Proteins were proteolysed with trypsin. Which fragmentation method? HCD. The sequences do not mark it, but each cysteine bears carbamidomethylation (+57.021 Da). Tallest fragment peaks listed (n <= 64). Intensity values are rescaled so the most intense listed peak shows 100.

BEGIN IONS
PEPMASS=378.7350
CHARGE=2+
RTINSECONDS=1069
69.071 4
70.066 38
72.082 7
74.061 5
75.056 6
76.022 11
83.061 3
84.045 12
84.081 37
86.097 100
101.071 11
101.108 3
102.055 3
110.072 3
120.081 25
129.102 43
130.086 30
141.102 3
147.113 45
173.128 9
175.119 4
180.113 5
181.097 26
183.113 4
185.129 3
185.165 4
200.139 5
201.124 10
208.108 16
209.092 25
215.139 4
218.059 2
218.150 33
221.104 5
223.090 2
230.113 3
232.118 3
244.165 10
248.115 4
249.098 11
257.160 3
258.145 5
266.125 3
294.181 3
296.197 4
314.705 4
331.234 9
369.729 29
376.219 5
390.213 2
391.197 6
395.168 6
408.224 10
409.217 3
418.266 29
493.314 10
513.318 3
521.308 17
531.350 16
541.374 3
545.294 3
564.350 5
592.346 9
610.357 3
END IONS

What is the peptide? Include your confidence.
QPLSLAK
Estimated probability: 99%
Alternatives: none in contention

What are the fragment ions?
70.066: imm P
84.045: imm Q-NH3
84.081: imm K-NH3
86.097: imm L/I
101.071: a1
101.108: imm K
129.102: y1-H2O
130.086: y1-NH3
147.113: y1
185.129: int(LA)
200.139: y2-H2O
201.124: y2-NH3
208.108: b2-H2O
209.092: b2-NH3
218.150: y2
314.705: y6++
331.234: y3
369.729: parent-H2O++
408.224: b4-H2O
418.266: y4
521.308: b5-H2O
531.350: y5
592.346: b6-H2O
610.357: b6

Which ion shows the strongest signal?
m/z 86.097 = imm L/I; the immonium ion of leucine or isoleucine.

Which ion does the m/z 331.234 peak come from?
Ion: y3. m/z: 331.234. Corresponds to the last 3 residues (LAK), charge 1+.